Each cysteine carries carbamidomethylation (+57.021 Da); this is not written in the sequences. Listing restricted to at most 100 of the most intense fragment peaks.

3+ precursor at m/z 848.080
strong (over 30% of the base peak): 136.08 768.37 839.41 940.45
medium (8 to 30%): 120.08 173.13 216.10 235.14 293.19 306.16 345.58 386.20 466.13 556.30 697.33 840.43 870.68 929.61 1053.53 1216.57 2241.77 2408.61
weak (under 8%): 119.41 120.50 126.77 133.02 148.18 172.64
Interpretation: EKQPMVPESLADYITAAYVEMR selected as M+1, probability 85%
Matched intensity: 58%
Cleavages seen: 7 of 21
Source protein: DNA replication licensing factor MCM7 (MCM7, P33993)
Protein positions: 568-589
Protein's organism: Homo sapiens
Stretches of unproven order: E1-Q3, P4-Y13, Y18-E20, M21-R22
Peak identities:
y2 +MR: 306.16
y5 +YVE: 697.33
y6 +A: 768.37
y7 +A: 839.41
y8 +T: 940.45
y9 +I: 1053.53
b3 +EKQ: 386.20
Y immonium: 136.08

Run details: Material from Homo sapiens was analysed. Digested with trypsin. Fragmentation used: HCD.